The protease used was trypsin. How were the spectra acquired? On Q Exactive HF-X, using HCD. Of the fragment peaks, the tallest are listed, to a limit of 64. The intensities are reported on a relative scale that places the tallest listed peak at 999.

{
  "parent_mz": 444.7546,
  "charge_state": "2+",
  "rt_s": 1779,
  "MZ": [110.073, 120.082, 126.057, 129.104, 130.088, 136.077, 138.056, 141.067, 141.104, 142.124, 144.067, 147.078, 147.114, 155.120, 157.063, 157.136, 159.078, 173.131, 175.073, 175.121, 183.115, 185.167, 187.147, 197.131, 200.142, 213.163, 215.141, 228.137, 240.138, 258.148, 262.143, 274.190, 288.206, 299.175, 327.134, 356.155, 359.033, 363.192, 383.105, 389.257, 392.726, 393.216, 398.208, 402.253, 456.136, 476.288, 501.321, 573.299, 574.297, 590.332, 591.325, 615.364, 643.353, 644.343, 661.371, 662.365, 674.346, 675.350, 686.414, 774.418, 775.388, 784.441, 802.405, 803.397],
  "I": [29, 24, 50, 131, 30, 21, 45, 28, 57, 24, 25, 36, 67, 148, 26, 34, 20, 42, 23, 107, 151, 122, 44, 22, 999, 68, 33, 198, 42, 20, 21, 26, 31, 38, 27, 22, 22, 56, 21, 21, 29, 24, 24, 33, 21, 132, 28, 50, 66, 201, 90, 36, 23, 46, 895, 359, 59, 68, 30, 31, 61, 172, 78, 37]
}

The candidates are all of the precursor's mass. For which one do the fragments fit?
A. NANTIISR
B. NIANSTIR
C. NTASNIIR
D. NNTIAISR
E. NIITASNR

Answer: B, NIANSTIR. Count the b and y ions that match: 1 for A, 8 for B, 2 for C, 1 for D and 3 for E.

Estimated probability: 0.99
Peak assignments: a2 (200.142), y6 (661.371), y5 (590.332), b2 (228.137), y4 (476.288), y1 (175.121), y6-NH3 (644.343), internal TI-CO (187.147), b3 (299.175), internal TI (215.141), y2 (288.206), internal TI-H2O (197.131), y3 (389.257)